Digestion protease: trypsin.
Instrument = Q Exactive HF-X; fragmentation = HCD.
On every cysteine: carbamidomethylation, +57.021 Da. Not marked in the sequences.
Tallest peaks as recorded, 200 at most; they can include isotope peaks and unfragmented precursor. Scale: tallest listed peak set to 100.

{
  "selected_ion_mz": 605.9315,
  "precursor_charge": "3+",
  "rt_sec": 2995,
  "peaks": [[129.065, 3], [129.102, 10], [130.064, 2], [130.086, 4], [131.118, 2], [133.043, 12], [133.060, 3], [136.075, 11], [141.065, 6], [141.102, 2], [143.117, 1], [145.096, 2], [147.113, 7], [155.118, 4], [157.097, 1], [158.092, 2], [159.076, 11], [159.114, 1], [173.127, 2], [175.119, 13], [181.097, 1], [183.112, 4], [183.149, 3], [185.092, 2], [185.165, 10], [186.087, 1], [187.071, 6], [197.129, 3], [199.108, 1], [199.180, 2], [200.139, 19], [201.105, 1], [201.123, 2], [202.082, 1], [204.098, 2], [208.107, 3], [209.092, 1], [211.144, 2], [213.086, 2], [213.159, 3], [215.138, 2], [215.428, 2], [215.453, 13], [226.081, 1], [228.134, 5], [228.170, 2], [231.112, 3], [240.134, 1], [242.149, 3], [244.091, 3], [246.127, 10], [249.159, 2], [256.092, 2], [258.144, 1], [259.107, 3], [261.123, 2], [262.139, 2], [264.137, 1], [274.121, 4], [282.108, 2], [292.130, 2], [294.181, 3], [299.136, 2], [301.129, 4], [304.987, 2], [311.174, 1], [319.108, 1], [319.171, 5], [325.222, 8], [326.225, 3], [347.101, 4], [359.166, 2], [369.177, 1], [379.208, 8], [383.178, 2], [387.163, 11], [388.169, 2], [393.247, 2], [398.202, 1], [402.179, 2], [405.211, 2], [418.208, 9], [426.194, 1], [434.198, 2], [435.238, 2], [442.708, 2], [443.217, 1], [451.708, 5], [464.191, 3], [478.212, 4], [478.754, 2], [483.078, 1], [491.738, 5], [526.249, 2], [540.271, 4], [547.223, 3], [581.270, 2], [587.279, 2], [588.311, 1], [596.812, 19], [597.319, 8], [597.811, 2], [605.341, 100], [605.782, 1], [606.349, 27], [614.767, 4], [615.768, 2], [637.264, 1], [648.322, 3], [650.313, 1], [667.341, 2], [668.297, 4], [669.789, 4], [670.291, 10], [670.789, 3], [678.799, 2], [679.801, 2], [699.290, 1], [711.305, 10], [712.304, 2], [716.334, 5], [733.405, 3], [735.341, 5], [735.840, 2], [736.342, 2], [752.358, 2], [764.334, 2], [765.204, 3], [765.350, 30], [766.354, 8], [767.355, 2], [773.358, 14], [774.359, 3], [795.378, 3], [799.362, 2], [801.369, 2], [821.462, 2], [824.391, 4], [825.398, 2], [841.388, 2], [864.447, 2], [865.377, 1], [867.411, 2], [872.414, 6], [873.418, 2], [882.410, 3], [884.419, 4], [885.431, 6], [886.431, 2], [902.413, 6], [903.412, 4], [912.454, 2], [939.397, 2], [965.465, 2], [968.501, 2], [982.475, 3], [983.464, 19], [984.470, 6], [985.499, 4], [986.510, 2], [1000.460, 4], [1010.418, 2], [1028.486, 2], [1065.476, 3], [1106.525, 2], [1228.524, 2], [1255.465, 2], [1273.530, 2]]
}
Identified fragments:
  175.119 y1 +R
  379.208 y3 +GF
  581.270 y5 +SD
  668.297 y6 +S
  765.350 y7 +P
  383.178 y7++
  902.413 y8 +H
  451.708 y8++
  1065.476 y9 +Y
  1228.524 y10 +Y
  614.767 y10++
  678.799 y11++ +Q
  735.341 y12++ +L
  187.071 b2 +GE
  347.101 b3 +C
  158.092 y1-NH3
  669.789 y11-H2O++
  670.291 y11-NH3++
  159.076 a2
  319.108 a3
  402.179 internal CLQ
  405.211 internal LQY
  464.191 internal YYH
  133.043 Imm-C(cam)
  136.075 Imm-Y
  670.789 y11-NH3++ M+1
  735.840 y12++ M+1
  736.342 y12++ M+2
  766.354 y7 M+1
  767.355 y7 M+2
  903.412 y8 M+1
Shortlist:
  GECLQYYHPSSDGFR, 99%
Modified residues: only the fixed ones; Chemical formula: C79H110N22O26S; Precursor mass error: +2.4 ppm; Intensity explained: 23%; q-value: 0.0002; Precursor neutral mass: 1814.773 Da